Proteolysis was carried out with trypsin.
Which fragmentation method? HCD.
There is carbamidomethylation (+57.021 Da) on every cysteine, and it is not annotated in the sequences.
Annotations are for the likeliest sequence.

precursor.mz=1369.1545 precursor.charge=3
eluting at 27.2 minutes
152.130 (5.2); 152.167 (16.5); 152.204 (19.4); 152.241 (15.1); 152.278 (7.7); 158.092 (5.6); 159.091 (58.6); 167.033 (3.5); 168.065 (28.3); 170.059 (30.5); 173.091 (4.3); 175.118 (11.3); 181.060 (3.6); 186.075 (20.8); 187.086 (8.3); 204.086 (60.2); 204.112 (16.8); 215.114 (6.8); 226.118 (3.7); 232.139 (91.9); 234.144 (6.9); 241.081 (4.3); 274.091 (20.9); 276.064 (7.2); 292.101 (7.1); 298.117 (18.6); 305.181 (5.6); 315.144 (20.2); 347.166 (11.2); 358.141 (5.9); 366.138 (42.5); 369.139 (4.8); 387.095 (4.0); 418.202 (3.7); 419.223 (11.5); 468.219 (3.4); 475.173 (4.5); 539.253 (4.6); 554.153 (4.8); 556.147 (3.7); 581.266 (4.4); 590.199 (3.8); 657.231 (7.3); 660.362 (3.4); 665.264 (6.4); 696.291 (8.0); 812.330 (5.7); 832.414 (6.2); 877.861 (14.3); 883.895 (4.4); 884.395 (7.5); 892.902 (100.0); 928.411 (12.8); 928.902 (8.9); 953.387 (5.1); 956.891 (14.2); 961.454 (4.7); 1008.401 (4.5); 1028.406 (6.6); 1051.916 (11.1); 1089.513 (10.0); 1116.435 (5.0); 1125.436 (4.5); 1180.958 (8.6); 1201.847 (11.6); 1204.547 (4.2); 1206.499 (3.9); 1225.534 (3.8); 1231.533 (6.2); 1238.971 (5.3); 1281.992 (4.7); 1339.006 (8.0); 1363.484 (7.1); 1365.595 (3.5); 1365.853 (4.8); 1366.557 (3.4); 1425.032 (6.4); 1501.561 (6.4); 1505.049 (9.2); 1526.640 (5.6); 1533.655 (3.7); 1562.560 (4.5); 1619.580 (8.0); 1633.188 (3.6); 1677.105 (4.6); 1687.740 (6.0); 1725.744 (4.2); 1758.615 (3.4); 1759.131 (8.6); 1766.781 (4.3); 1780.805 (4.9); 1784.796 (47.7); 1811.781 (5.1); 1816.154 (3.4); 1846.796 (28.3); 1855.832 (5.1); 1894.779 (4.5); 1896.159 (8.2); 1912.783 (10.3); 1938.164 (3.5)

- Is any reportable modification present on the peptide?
  Yes, this peptide has deamidation on N32.

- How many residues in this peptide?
  Residue count: 34.

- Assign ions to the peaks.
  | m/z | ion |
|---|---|
| 232.14 | y2 |
| 159.09 | imm W |
| 315.14 | b2 |
| 298.12 | b2-NH3 |
| 877.86 | y15(2+) |
| 175.12 | y1 |
| 347.17 | y3 |
| 1051.92 | y18(2+) |
| 1505.05 | y26(2+) |
| 1180.96 | y20(2+) |
| 1759.13 | y30(2+) isotope |
| 1896.16 | y32(2+) |
| 1619.58 | y28(2+) |
| 1339.01 | y23(2+) |
| 1363.48 | parent-NH3(3+) |
| 215.11 | y2-NH3 |
| 1028.41 | y9 |
| 1501.56 | y13 |
| 1425.03 | y25(2+) |
| 665.26 | y6 |
| 812.33 | y7 |
| 158.09 | y1-NH3 |
| 1116.44 | y19(2+) |
| 554.15 | internal-CDYD |
| 1281.99 | y22(2+) |
| 1677.11 | y29(2+) |
| 1008.40 | y17(2+) |
| 1562.56 | y27(2+) |
| 475.17 | b3 |
| 590.20 | b4 |
| 418.20 | y4 |
| 1816.15 | y31(2+) |
| 1758.62 | y30(2+) |

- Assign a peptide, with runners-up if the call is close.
  WQCDYDNDCGDNSDEESCTPRPCSESEFSCAN[Deamidated]GR (99%)

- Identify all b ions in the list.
  b2, b3 and b4.

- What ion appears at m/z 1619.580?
  m/z 1619.580 is due to y28(2+), that is, the last 28 residues (NDCGDNSDEESCTPRPCSESEFSCANGR), charge 2+.

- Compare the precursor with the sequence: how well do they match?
  That is an error of -1.3 ppm, since the calculated m/z is 1369.1563.